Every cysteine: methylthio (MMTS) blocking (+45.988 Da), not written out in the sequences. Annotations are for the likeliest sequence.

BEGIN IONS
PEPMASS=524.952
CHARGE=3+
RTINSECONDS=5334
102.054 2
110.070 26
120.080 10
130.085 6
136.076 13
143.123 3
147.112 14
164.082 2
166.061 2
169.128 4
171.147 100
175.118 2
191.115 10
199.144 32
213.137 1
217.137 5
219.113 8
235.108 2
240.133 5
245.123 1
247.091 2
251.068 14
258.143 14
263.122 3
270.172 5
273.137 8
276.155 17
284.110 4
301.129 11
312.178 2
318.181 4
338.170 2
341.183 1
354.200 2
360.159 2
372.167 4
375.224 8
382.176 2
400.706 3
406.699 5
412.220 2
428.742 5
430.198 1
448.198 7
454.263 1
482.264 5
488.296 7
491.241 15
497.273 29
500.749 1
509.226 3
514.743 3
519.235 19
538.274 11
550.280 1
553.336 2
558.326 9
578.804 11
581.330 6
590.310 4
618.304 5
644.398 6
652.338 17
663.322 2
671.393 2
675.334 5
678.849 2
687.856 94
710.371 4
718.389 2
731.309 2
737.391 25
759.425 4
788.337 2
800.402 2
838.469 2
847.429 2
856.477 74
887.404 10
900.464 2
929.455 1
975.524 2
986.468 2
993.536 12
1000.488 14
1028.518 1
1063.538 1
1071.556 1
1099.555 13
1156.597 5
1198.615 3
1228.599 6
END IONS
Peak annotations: y1 147.112; y2 276.155; y3 375.224; y6 644.398; y7 759.425; y8 856.477; y8²⁺ 428.742; y9 993.536; y9²⁺ 497.273; y10 1156.597; y10²⁺ 578.804; y11²⁺ 652.338; y12²⁺ 687.856; y13²⁺ 737.391; b2 199.144; b8 929.455; b9 986.468; b11 1198.615; y1-NH3 130.085; y2-H2O 258.143; y8-H2O 838.469; y9-H2O 975.524; y12-H2O²⁺ 678.849; a2 171.147; internal AF 219.113; internal YH 301.129; internal VAF 318.181; internal AFY 382.176; internal FYH 448.198; internal PDGVL 482.264; internal AFYH 519.235; internal PDGVLV 581.330; imm E 102.054; imm H 110.070; imm F 120.080; imm Y 136.076
Proposed sequence: VVAFYHPDGVLVEK 99%
Formula: C75H113N17O20
Intensity explained: 73%
Bonds covered: 12 of 13
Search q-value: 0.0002
Protein match: DUF4440 domain-containing protein (HPBE_LOCUS10279, A0A183FR50)
Observed mass: 1571.834 Da
Cleavage: one end was not made by the enzyme
Residues whose order the peaks leave open: V10-L11

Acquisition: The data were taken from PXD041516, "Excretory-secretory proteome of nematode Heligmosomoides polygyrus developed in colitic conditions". Organism: Heligmosomoides polygyrus bakeri. Recorded for this sample: material: excretory-secretory products; time: L4 stage (6 days post infection). Enzyme used for proteolysis: trypsin. The instrument used was LTQ Orbitrap Elite.